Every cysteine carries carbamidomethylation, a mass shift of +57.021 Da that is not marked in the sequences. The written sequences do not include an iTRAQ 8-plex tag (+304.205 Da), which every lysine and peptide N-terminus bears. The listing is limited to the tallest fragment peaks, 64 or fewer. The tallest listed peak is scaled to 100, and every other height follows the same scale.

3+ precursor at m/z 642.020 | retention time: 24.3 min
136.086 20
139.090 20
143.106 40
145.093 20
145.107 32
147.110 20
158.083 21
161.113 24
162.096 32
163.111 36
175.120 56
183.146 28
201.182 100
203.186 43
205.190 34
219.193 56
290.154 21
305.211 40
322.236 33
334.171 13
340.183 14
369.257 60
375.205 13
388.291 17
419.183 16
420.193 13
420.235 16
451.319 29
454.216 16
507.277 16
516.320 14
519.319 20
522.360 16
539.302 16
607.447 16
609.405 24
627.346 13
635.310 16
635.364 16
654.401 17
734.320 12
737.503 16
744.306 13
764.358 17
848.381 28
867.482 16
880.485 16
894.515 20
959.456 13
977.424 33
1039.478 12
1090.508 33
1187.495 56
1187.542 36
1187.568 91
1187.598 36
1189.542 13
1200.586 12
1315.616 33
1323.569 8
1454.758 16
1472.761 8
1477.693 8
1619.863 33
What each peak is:
369.257  b1 2+
175.120  y1
305.211  intact tag
1187.542  y10
1090.508  y9
977.424  y8
848.381  y7
737.503  b1
419.183  y3
734.320  y6
Best hit: KPLENLSDEDR
Chance of being right: 99%
Molecular formula: C68[13C]14H138N22[15N]2O28 | Monoisotopic mass: 1923.0523 Da | Source protein: Formin like 2 (FMNL2, A0ABI7XUX3) | Neutral mass: 1923.038 Da | Residues whose order the peaks leave open: L6-D8, E9-D10

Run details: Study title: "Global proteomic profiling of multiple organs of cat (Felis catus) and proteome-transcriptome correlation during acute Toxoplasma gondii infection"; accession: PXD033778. The sample originates from Felis catus. Sample conditions: time: 7 days post-infection. Protease: trypsin. Tandem mass spectra were obtained on TripleTOF 5600.